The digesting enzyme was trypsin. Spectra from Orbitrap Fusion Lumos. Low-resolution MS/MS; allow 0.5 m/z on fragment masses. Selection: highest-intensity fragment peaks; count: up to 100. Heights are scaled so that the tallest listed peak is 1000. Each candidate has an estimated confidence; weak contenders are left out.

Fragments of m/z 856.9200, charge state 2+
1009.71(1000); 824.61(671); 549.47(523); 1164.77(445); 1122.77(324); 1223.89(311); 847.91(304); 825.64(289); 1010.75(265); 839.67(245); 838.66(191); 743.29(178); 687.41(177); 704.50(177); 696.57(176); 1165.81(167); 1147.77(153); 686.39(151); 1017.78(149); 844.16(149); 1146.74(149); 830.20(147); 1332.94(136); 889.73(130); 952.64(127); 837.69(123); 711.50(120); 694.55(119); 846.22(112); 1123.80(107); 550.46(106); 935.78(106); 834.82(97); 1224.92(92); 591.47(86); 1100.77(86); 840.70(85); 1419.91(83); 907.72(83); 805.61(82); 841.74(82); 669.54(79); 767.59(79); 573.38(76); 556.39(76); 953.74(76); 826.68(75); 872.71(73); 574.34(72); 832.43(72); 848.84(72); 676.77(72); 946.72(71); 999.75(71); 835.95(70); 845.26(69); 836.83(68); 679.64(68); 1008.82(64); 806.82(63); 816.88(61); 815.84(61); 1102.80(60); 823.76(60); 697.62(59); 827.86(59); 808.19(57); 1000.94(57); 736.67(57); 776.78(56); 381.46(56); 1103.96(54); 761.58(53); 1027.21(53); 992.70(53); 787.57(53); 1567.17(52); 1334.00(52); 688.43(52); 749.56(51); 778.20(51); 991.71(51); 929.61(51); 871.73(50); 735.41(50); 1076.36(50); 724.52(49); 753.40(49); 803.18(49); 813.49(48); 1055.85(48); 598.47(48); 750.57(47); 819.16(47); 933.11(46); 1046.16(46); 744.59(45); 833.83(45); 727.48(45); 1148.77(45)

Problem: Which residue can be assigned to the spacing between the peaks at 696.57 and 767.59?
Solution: gap=71.02; residue=alanine (A); residue mass=71.04

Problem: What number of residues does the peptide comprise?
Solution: 16 residues long.

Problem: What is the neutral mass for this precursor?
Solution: In daltons, 1711.825, from (m/z − 1.00728) × 2.

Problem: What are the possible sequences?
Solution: IDNFTLGQGAM[+15.9949]PASFK
Certainty: 0.99

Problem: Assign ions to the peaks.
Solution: y(3) (381.46) | y(5) (549.47) | y(6) (696.57) | y(7) (767.59) | y(8) (824.61) | y(9) (952.64) | y(10) (1009.71) | y(11) (1122.77) | y(12) (1223.89) | y(14)++ (743.29) | b(5) (591.47) | b(6) (704.50) | b(7) (761.58) | b(8) (889.73) | b(9) (946.72) | b(10) (1017.78) | b(11) (1164.77) | b(13) (1332.94) | b(14) (1419.91) | y(7)-H2O (749.56) | y(10)-H2O (991.71) | y(10)-NH3 (992.70) | b(6)-NH3 (687.41) | b(7)-NH3 (744.59) | b(8)-H2O (871.73) | b(8)-NH3 (872.71) | b(9)-NH3 (929.61) | b(10)-H2O (999.75) | b(11)-H2O (1146.74) | b(11)-NH3 (1147.77) | precursor-H2O++ (847.91) | y(5) isotope (550.46) | b(6)-NH3 isotope (688.43) | y(6) isotope (697.62) | y(8) isotope (825.64) | y(9) isotope (953.74) | b(10)-H2O isotope (1000.94) | y(10) isotope (1010.75) | y(11) isotope (1123.80) | b(11)-NH3 isotope (1148.77) | b(11) isotope (1165.81) | y(12) isotope (1224.92) | b(13) isotope (1334.00)

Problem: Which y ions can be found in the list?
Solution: y3, y5, y6, y7, y8, y9, y10, y11, y12 and y14.

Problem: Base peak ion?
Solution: The signal at m/z 1009.71 corresponds to y(10), namely the last 10 residues (GQGAMPASFK), charge 1+.

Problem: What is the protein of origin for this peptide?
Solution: Alkaline/neutral invertase (SELMODRAFT_163303, D8TEN5), residues 77 to 92; the same sequence is also encoded elsewhere (other genes: 1).

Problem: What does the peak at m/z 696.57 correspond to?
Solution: The annotation at m/z 696.57 is y(6), which stands for the last 6 residues (MPASFK), charge 1+.